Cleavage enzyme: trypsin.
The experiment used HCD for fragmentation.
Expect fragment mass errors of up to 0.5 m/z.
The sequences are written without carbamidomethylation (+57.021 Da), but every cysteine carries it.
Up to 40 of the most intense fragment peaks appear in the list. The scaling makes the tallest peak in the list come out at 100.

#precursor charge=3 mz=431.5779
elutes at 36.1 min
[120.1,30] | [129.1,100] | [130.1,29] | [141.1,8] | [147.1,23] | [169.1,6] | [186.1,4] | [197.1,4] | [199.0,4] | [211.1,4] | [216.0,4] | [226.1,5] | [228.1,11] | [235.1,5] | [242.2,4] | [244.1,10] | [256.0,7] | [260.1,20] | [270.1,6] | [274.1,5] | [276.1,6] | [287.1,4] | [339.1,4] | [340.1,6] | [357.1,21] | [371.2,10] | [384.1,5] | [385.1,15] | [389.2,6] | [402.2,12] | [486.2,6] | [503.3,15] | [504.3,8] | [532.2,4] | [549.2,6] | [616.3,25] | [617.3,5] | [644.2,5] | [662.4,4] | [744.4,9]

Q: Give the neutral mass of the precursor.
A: Taking the proton mass 1.00728 off the m/z and then multiplying by 3 gives 1291.712 Da.

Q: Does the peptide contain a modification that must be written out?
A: None to report.

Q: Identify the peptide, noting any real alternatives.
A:
#1 KGTDFKLNELK (almost certain)

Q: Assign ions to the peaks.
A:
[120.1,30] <imm(F)> | [129.1,100] <y1-H2O> | [130.1,29] <unknown> | [141.1,8] <unknown> | [147.1,23] <y1> | [169.1,6] <b2-NH3> | [186.1,4] <b2> | [197.1,4] <unknown> | [199.0,4] <unknown> | [211.1,4] <unknown> | [216.0,4] <unknown> | [226.1,5] <unknown> | [228.1,11] <unknown> | [235.1,5] <unknown> | [242.2,4] <y2-H2O> | [244.1,10] <unknown> | [256.0,7] <unknown> | [260.1,20] <y2> | [270.1,6] <b3-NH3> | [274.1,5] <unknown> | [276.1,6] <unknown> | [287.1,4] <b3> | [339.1,4] <b6^2+> | [340.1,6] <unknown> | [357.1,21] <unknown> | [371.2,10] <y3-H2O> | [384.1,5] <b4-H2O> | [385.1,15] <b4-NH3> | [389.2,6] <y3> | [402.2,12] <b4> | [486.2,6] <y4-NH3> | [503.3,15] <y4> | [504.3,8] <unknown> | [532.2,4] <b5-NH3> | [549.2,6] <b5> | [616.3,25] <y5> | [617.3,5] <y5 13C> | [644.2,5] <unknown> | [662.4,4] <unknown> | [744.4,9] <y6>

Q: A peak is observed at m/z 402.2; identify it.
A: For m/z 402.2, the assignment is b4: the first 4 residues (KGTD), charge 1+.

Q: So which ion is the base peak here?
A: Peak m/z 129.1 -> y1-H2O: the last residue (K), charge 1+ after loss of water.